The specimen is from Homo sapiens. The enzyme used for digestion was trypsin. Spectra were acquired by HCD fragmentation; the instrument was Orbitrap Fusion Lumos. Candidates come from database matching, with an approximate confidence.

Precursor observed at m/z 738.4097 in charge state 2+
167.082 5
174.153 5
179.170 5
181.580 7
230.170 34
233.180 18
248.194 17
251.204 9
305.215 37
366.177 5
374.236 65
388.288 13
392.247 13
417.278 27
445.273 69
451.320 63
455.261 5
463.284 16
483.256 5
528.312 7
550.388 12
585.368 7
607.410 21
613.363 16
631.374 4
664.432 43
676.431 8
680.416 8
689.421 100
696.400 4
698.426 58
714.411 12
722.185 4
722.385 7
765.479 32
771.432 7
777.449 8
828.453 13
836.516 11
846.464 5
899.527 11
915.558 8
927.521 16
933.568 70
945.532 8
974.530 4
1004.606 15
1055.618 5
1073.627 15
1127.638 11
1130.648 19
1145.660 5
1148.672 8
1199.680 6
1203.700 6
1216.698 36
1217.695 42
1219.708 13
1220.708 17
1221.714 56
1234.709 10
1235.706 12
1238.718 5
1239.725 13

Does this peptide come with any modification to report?
Yes; a TMTpro tag on the N-terminus, phosphorylation on S1 and a TMTpro tag on K9.

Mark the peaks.
451.32 -> y1, 550.39 -> y2, 607.41 -> y3, 664.43 -> y4, 765.48 -> y5, 836.52 -> y6, 933.57 -> y7, 1004.61 -> y8, 374.24 -> y5-H2O(2+), 915.56 -> y7-H2O, 445.27 -> b2-H3PO4, 613.36 -> b4-H3PO4, 714.41 -> b5-H3PO4, 771.43 -> b6-H3PO4, 828.45 -> b7-H3PO4, 927.52 -> b8-H3PO4, 689.42 -> prec-H3PO4(2+), 483.26 -> int PATGGV, 305.22 -> intact tag

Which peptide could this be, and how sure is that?
(+304.21)-S(+79.97)APATGGVK(+304.21), probability 0.99